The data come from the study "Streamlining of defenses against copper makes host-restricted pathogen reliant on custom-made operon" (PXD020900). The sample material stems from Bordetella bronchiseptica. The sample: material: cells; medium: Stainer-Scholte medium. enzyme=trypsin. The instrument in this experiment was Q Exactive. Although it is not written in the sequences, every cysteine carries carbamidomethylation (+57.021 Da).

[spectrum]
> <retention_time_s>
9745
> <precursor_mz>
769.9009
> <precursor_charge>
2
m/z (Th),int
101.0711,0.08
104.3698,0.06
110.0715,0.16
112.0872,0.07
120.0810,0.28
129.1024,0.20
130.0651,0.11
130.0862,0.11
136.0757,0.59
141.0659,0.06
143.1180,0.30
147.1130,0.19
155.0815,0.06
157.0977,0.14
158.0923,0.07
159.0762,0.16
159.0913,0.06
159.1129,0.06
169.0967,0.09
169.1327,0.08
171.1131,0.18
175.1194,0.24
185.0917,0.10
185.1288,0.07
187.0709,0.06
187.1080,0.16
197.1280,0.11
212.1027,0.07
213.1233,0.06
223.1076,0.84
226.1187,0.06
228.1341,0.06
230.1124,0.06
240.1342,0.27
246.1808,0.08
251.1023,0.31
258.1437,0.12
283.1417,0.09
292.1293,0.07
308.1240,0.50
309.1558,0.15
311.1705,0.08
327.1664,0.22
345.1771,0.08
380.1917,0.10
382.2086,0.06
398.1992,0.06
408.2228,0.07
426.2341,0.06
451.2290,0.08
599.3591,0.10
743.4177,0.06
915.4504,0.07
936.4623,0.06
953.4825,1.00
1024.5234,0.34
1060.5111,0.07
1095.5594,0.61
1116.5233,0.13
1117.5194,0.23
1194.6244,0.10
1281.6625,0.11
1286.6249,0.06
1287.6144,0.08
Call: GTVSVAAPVYNFTGR
How sure: 99%
Molecular formula: C69H107N19O21
Bonds covered: 7 of 14
Protein match: Transcriptional regulator, IclR family, C-terminal domain protein (L490_0393, A0ABR4R7K8)
Protein positions: 218-232
Order taken from the database: G1-T2, P8-G14
Ions assigned:
- 112.0872: immonium R-NH3
- 120.0810: immonium F
- 136.0757: immonium Y
- 141.0659: b2-H2O+
- 143.1180: internal VA-CO
- 158.0923: y1-NH3+
- 159.0762: b2+
- 159.1129: internal VS-CO
- 169.0967: internal AP
- 169.1327: internal PV-CO
- 171.1131: internal VA
- 175.1194: y1+
- 187.1080: internal VS
- 197.1280: internal PV
- 240.1342: b3-H2O+
- 258.1437: b3+
- 327.1664: b4-H2O+
- 345.1771: b4+
- 426.2341: b5-H2O+
- 936.4623: y8-NH3+
- 953.4825: y8+
- 1024.5234: y9+
- 1095.5594: y10+
- 1194.6244: y11+
- 1281.6625: y12+